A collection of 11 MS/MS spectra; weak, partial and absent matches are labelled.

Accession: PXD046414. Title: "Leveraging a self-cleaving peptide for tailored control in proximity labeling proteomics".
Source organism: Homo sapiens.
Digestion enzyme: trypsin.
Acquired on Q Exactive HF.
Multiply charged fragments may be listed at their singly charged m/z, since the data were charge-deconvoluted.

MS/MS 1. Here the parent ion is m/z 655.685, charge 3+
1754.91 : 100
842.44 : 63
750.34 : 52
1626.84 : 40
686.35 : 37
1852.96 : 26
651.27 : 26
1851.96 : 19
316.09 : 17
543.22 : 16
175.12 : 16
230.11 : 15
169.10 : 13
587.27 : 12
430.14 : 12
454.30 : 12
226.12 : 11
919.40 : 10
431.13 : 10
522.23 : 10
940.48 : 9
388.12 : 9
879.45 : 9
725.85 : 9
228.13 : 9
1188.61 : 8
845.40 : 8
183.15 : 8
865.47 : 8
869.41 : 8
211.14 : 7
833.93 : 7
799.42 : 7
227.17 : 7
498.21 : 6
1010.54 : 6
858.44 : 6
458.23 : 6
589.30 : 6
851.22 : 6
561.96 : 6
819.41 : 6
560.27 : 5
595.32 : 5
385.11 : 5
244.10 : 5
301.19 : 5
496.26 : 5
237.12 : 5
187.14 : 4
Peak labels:
y16+: 1754.91
y15++: 842.44
y14+: 1626.84
y17+ iso1: 1852.96
y17+: 1851.96
y1+: 175.12
internal PAG: 226.12
y10+: 1188.61
a2+: 183.15
y7+: 865.47
b2+: 211.14
y15-NH3++: 833.93
y15+++: 561.96
Peptide: LPAGPANRPPEPHTQVQR - 0.90
Intensity explained: 45% | Source protein: Msx2-interacting protein (SPEN, Q96T58)

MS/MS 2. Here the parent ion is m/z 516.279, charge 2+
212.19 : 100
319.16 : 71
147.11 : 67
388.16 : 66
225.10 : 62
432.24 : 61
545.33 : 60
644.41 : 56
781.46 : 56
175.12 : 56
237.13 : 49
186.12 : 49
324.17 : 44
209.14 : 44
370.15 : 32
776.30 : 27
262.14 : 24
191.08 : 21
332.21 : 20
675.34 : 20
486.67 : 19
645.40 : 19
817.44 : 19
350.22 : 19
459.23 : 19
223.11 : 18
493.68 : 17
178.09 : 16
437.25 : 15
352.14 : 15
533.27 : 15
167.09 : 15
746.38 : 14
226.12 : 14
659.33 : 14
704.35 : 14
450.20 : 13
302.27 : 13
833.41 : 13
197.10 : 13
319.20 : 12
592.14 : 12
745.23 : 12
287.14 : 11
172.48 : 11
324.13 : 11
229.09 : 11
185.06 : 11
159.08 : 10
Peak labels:
y3+: 319.16
y1+: 147.11
b3+: 388.16
y4+: 432.24
y5+: 545.33
y7+: 781.46
internal SHV: 324.17
b3-H2O+: 370.15
y2+: 262.14
internal HVI: 350.22
a2+: 223.11
internal SHVI: 437.25
Peptide: YSHVILGDK - 0.99
Intensity explained: 38% | Source protein: MAX gene-associated protein (MGA, Q8IWI9)

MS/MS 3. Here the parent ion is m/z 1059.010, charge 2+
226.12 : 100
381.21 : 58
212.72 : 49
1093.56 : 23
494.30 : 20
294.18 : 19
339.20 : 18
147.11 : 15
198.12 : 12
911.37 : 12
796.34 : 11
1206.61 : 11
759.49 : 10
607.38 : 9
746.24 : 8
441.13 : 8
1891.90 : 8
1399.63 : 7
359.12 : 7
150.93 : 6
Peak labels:
b2+: 226.12
y3+: 381.21
y10+: 1093.56
y4+: 494.30
y2+: 294.18
b3+: 339.20
y1+: 147.11
a2+: 198.12
y5+: 607.38
y19+: 1891.90
internal NDE: 359.12
Peptide: PQLNGGGGDDLGANDELISFK - 0.90
Intensity explained: 70% | Source protein: Transcription factor 7-like 2 (TCF7L2, Q9NQB0)

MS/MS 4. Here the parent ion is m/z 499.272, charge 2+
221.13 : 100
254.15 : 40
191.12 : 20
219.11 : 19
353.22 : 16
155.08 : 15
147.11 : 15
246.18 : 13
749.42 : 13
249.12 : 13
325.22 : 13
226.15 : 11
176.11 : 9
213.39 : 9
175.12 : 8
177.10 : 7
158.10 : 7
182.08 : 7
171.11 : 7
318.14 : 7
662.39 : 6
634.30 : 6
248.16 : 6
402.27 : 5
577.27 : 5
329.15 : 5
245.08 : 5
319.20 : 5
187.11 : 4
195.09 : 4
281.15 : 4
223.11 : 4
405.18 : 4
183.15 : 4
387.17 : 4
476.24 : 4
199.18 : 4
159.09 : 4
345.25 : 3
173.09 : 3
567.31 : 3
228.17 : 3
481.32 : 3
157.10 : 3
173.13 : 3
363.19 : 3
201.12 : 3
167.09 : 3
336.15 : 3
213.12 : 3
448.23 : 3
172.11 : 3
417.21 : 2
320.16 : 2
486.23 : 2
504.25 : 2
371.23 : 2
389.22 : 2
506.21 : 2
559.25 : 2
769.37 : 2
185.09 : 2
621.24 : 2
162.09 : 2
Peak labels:
a2+: 221.13
internal PGV: 254.15
internal PGVV: 353.22
y1+: 147.11
y2+: 246.18
y7+: 749.42
b2+: 249.12
b3-H2O+: 318.14
y6+: 662.39
y4+: 402.27
internal SYPG: 405.18
y3+: 345.25
y2-H2O+: 228.17
b3+: 336.15
internal YPGV: 417.21
Peptide: TFSYPGVVK - 0.99
Intensity explained: 49% | Source protein: Nuclear receptor-interacting protein 1 (NRIP1, P48552)

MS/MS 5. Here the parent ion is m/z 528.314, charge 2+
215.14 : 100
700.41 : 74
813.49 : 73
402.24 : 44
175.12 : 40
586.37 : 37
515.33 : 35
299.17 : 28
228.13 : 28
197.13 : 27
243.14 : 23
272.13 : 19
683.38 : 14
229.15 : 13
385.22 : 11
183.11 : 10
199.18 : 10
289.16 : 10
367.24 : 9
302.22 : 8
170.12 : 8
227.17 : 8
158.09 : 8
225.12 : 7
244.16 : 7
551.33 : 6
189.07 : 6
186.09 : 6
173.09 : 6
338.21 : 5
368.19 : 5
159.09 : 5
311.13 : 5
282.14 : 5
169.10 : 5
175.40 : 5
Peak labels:
a2+: 215.14
y6+: 700.41
y7+: 813.49
y3+: 402.24
y1+: 175.12
y5+: 586.37
y4+: 515.33
internal LNA: 299.17
internal LN: 228.13
b2+: 243.14
y2-NH3+: 272.13
y6-NH3+: 683.38
y3-NH3+: 385.22
internal IL-CO: 199.18
y2+: 289.16
internal IL: 227.17
y1-NH3+: 158.09
b2-H2O+: 225.12
internal NA: 186.09
b3-H2O+: 338.21
Peptide: EILNAILNR - 0.99
Intensity explained: 82% | Source protein: PMS1 protein homolog 1 (PMS1, P54277)

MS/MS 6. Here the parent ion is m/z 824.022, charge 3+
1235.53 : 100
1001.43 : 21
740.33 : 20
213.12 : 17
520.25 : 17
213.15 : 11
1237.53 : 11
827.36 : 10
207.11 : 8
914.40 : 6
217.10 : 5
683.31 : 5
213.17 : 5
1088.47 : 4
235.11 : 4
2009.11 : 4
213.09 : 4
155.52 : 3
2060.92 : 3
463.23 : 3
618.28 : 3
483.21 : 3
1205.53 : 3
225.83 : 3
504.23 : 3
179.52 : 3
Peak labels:
b12+: 1235.53
y11-H2O+: 1088.47
b12++: 618.28
Peptide: (-17.03)-QQREAGGNPEGQEEGASGGESAWR - 0.45

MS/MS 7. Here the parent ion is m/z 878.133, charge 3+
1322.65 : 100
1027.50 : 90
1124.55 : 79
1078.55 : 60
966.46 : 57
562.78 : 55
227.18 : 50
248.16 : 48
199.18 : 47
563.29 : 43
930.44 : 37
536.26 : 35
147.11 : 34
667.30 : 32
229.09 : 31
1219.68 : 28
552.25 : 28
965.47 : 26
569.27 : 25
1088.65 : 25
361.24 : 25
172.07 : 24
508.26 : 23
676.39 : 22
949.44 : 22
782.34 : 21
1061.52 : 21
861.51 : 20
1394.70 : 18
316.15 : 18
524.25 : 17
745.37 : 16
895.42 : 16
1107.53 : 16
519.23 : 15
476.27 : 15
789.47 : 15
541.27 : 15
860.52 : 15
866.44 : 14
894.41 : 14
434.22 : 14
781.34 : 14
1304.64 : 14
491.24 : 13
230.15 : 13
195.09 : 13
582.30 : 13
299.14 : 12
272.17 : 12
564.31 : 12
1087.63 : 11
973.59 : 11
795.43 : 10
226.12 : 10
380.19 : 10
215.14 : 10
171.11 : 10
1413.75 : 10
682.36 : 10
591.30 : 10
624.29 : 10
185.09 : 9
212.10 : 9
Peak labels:
y11+: 1322.65
y8+: 1027.50
y9+: 1124.55
y9++: 562.78
b2+: 227.18
a2+: 199.18
y7+: 930.44
internal PNSNGV: 569.27
y5+: 745.37
y9-NH3+: 1107.53
y11-H2O+: 1304.64
y4+: 582.30
internal PNS: 299.14
y2+: 272.17
b8+: 795.43
internal PPGQ: 380.19
Peptide: LIVPNSNGVITTTPTPPGQYFYPR - 0.90
Intensity explained: 37% | Source protein: Transcription factor JunB (JUNB, P17275)

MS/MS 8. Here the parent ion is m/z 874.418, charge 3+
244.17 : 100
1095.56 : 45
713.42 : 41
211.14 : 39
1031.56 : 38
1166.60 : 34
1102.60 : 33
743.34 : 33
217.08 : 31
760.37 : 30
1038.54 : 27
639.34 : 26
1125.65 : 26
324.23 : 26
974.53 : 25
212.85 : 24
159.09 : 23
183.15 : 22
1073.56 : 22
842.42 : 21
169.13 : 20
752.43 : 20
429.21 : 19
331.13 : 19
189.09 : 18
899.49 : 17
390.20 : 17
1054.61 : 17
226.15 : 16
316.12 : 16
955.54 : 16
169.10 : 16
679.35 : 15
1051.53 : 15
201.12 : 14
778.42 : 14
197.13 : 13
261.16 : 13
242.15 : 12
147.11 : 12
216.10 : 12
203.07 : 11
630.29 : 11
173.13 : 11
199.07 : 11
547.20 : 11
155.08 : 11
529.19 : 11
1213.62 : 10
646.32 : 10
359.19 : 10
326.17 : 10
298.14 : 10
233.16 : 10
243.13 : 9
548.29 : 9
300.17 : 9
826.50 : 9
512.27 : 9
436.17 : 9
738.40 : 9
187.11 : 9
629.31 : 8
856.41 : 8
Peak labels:
y2+: 244.17
y6-NH3+: 743.34
b2+: 217.08
y6+: 760.37
immonium W: 159.09
y9+: 1073.56
internal SDQ: 331.13
a2+: 189.09
y2-H2O+: 226.15
y1+: 147.11
b2-H2O+: 199.07
b5+: 547.20
b5-H2O+: 529.19
y5+: 646.32
y3+: 359.19
internal PVSLD: 512.27
Peptide: SESDQPVSLDNFTQSLLNTWDPK - 0.90
Intensity explained: 30% | Source protein: Nuclear receptor-interacting protein 1 (NRIP1, P48552)

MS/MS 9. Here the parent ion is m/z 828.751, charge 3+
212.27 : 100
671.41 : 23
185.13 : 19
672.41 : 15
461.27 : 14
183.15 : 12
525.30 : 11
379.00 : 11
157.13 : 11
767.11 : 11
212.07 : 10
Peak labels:
y6+: 671.41
b2+: 185.13
y4+: 461.27
a2+: 157.13
Peptide: LADSSLHLNGGSNPSESFPLSLNK - 0.60

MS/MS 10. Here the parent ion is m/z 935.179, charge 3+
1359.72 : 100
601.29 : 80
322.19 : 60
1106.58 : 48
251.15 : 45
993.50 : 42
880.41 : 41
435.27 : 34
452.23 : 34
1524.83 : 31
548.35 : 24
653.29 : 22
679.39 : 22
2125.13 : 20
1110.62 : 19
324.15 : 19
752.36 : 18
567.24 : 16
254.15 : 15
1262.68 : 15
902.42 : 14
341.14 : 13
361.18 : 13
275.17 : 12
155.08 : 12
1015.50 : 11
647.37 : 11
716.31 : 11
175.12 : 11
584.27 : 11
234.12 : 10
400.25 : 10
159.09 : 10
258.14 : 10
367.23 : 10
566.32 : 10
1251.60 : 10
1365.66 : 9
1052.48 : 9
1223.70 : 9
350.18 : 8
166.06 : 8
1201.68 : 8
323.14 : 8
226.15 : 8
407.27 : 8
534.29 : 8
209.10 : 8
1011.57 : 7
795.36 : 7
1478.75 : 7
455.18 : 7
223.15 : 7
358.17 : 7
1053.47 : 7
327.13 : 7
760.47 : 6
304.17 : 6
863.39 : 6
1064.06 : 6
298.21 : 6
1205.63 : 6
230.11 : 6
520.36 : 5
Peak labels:
y5+: 601.29
b3+: 322.19
b2+: 251.15
b4+: 435.27
b5+: 548.35
b6+: 679.39
y19+: 2125.13
internal PPE: 324.15
y8+: 902.42
y2+: 275.17
y9+: 1015.50
internal PPEPII: 647.37
y6+: 716.31
y5-NH3+: 584.27
y2-NH3+: 258.14
y12+: 1365.66
a4+: 407.27
internal PPEPI: 534.29
y13+: 1478.75
a2+: 223.15
internal DPN: 327.13
b3-H2O+: 304.17
internal ALL: 298.21
a5+: 520.36
Peptide: LHALLMPPEPIIINHVISVDPNDQK - 0.99
Intensity explained: 41% | Source protein: SWI/SNF-related matrix-associated actin-dependent regulator of chromatin subfamily D member 1 (SMARCD1, Q96GM5)

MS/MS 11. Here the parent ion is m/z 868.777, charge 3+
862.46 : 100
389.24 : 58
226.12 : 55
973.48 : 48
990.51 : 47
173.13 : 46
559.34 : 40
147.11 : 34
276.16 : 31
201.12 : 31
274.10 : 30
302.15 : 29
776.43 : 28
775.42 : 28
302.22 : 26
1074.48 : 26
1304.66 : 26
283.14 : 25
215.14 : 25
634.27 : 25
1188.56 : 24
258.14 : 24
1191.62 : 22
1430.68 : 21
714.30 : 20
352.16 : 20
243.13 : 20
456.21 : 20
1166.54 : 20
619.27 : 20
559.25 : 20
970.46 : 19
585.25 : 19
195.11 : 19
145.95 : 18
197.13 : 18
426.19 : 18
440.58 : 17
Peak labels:
y8+: 862.46
y3+: 389.24
internal PQ: 226.12
y9-NH3+: 973.48
y9+: 990.51
a2+: 173.13
y5+: 559.34
y1+: 147.11
y2+: 276.16
b2+: 201.12
internal SEG: 274.10
y7+ iso1: 776.43
y7+: 775.42
y12+: 1304.66
internal GPQ: 283.14
internal EI-CO: 215.14
b3+: 258.14
internal EI: 243.13
internal PQAFD: 559.25
Peptide: LSGPQAFDKNEINSLQSSEGLLEK - 0.90
Intensity explained: 64% | Source protein: Mediator of RNA polymerase II transcription subunit 17 (MED17, Q9NVC6)